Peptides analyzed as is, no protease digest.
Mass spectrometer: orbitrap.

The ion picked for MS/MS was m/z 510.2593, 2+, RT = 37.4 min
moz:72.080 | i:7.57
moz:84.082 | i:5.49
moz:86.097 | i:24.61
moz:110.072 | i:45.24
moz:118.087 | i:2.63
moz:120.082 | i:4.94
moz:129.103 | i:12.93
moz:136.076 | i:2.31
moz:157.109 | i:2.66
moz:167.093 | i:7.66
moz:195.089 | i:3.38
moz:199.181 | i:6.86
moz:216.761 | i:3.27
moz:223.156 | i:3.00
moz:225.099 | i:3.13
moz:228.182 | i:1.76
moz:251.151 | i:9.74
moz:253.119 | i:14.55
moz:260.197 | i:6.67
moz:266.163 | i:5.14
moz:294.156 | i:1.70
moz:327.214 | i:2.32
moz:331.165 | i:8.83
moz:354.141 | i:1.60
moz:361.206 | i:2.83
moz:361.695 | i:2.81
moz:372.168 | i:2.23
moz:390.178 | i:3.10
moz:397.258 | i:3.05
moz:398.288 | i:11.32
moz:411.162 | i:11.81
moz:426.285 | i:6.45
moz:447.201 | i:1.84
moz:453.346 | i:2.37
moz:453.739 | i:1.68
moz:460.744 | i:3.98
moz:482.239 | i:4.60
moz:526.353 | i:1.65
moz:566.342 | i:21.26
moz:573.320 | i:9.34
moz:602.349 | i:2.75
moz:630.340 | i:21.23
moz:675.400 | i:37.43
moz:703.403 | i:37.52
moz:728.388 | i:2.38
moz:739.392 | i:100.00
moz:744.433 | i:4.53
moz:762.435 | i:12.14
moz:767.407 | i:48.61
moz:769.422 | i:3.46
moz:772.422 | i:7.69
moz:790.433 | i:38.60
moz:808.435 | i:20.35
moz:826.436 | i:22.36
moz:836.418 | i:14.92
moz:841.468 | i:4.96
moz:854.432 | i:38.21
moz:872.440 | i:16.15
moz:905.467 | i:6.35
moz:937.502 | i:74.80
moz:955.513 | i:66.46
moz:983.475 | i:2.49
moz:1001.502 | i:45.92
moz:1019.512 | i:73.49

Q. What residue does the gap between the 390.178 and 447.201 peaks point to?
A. With a residue mass of 57.021, glycine (G) matches the gap of 57.023.

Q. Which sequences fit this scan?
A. RVAVM(+15.99)GHSF
Match confidence: high

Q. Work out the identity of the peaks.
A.
72.080 → Imm-V
110.072 → Imm-H
120.082 → Imm-F
228.182 → a2
253.119 → y2
327.214 → b3
372.168 → y3-H2O
390.178 → y3
398.288 → a4
426.285 → b4
447.201 → y4
566.342 → b6-CH4SO
573.320 → b5
602.349 → a6
630.340 → b6
703.403 → b7-CH4SO
767.407 → b7
790.433 → b8-CH4SO
826.436 → a8
836.418 → b8-H2O
854.432 → b8
1019.512 → precursor